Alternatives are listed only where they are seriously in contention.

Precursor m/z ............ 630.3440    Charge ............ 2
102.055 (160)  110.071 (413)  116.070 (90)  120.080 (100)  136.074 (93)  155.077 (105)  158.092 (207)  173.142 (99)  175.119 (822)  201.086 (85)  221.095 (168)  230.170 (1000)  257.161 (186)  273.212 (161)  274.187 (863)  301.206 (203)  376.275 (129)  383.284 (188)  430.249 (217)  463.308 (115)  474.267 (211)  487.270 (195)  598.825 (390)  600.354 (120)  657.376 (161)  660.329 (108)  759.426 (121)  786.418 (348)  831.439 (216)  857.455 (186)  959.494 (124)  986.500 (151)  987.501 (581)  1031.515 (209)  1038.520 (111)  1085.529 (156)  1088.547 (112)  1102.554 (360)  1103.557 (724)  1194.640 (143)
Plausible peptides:
1) (tmt)-AEGLGEAEVR	near certain, 99%
Elemental formula: C50[13C]4H91N14[15N]O19; Error: +1.1 ppm; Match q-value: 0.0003; From protein: WD repeat-containing protein 81 (WDR81, Q562E7); Location: 79-88; Organism: Homo sapiens; Stretches of unproven order: none
Labelled peaks:
175.119,y1
274.187,y2
474.267,y4
660.329,y6
301.206,b1
430.249,b2
487.270,b3
600.354,b4
657.376,b5
786.418,b6
857.455,b7
986.500,b8
158.092,y1-NH3
257.161,y2-NH3
273.212,a1
201.086,EA internal
102.055,Imm-E
230.170,whole tag

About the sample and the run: Origin (species): Homo sapiens. Recorded for this sample: material: secretome (cell culture supernatant). Protease used: trypsin. Source instrument: Q Exactive.